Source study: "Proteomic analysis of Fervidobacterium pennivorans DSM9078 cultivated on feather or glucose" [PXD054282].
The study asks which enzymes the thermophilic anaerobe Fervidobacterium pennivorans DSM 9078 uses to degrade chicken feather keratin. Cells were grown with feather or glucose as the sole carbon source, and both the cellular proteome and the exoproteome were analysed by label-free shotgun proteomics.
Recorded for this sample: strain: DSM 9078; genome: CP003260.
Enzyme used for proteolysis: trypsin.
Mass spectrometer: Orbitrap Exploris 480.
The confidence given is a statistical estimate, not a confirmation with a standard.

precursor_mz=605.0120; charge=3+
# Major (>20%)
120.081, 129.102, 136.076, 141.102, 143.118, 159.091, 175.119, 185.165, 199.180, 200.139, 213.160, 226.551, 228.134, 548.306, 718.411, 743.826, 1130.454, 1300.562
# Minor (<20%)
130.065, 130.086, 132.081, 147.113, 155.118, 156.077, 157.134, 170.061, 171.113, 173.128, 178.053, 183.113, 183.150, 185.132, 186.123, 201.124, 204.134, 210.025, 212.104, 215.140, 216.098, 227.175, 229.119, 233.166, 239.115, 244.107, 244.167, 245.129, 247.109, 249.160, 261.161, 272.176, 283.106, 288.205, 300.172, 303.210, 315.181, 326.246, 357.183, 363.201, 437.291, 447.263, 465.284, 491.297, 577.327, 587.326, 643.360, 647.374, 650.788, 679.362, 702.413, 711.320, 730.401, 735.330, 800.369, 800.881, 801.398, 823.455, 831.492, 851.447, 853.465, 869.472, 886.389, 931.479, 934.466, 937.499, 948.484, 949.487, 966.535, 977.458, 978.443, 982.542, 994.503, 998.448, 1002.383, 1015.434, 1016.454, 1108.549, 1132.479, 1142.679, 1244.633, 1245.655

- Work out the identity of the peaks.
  {"147.113": "y1", "204.134": "y2", "447.263": "y5", "548.306": "y6", "647.374": "y7", "718.411": "y8", "831.492": "y9", "1142.679": "y12", "228.134": "b2", "357.183": "b3", "982.542": "b8", "129.102": "y1-H2O", "130.086": "y1-NH3", "186.123": "y2-H2O", "315.181": "y7-H2O++", "851.447": "b7-H2O", "200.139": "a2", "159.091": "imm(W)"}

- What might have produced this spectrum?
  NLEWKPTIIAVTGSVGK (99%)

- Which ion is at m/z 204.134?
  You are looking at y2 at m/z 204.134, which corresponds to the last 2 residues (GK), charge 1+.

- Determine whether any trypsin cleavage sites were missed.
  No missed cleavages.

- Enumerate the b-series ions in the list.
  b2, b3 and b8.